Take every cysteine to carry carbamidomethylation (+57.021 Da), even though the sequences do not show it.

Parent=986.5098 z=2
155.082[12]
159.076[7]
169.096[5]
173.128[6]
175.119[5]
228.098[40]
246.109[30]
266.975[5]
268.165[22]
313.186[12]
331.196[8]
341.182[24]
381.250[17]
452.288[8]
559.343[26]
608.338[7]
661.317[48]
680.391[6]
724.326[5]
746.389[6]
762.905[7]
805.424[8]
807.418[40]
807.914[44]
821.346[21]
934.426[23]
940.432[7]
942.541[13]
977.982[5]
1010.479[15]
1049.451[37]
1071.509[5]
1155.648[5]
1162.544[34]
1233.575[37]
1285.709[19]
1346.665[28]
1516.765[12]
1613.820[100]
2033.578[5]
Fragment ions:
ion	m/z
internal-PG	155.082
b2	159.076
b3-H2O	228.098
b3	246.109
internal-IPG	268.165
b4-H2O	341.182
internal-IPGI	381.250
internal-PGILA	452.288
b7-H2O	608.338
y6	661.317
y15(2+)	807.418
y15(2+) isotope	807.914
y7	821.346
y8	934.426
precursor-NH3(2+)	977.982
y9	1049.451
y10	1162.544
y11	1233.575
y12	1346.665
y14	1516.765
y15	1613.820
Interpretation: SASIPGILALDLCPSDTNK
Confidence in the match: high, 99%
Theoretical neutral mass: 1970.9983 Da
Matched intensity: 78%
Bonds covered: 11 of 18
Protein match: Pre-mRNA-processing factor 19 (PRPF19, Q9UMS4)
Residues: 218-236
Organism: Homo sapiens
Precursor neutral mass: 1971.005 Da

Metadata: In terms of species, the sample is from Homo sapiens. Conditions of this sample: strain: NB4; material: cells; medium: RPMI-1640; method: label-free nanoLC-MS/MS, Q Exactive, Top10 HCD. These are HCD spectra.